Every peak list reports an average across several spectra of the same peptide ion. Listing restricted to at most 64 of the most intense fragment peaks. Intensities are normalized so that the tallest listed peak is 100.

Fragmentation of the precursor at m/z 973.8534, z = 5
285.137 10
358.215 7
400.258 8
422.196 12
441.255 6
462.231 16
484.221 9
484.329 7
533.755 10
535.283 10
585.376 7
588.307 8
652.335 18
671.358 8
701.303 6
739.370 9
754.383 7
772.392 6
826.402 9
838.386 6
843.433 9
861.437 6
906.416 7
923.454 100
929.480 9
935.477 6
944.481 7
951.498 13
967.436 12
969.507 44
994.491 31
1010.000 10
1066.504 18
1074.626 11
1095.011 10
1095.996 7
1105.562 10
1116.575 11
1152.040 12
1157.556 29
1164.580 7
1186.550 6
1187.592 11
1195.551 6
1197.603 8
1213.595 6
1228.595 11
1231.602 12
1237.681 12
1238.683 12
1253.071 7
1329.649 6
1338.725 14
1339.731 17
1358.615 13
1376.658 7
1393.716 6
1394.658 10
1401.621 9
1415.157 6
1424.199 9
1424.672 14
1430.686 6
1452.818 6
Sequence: FHHISTDEVYGDLPHPDEVNSN[+0.9840]ETLPLFTETTAYAPSSPYSASK
Estimated probability: 85%
Close rivals: FHHISTDEVYGDLPHPDEVN[+0.9840]SNETLPLFTETTAYAPSSPYSASK (15%)
Intensity explained: 52%
Bonds covered: 21 of 43
Order taken from the database: F1-H2, S5-D7, Y10-D12, L13-V19, T24-E30, P39-K44
Explained peaks (best match): 285.14 -> b2; 358.22 -> internal PLF; 422.20 -> b3; 462.23 -> y9++; 484.22 -> b8++; 533.76 -> b9++; 535.28 -> b4; 588.31 -> internal PLFTE; 652.34 -> y6; 739.37 -> y7; 826.40 -> y8; 838.39 -> b7; 923.45 -> y9; 967.44 -> b8; 994.49 -> y10; 1066.50 -> b9; 1095.01 -> b19++; 1116.58 -> y21++; 1152.04 -> b20++; 1157.56 -> y11; 1186.55 -> b21-H2O++; 1195.55 -> b21++; 1228.60 -> y12; 1253.07 -> b22++; 1329.65 -> y13; 1401.62 -> b12; 1430.69 -> y14

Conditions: The sample is from Escherichia coli. Fragmentation was carried out by HCD.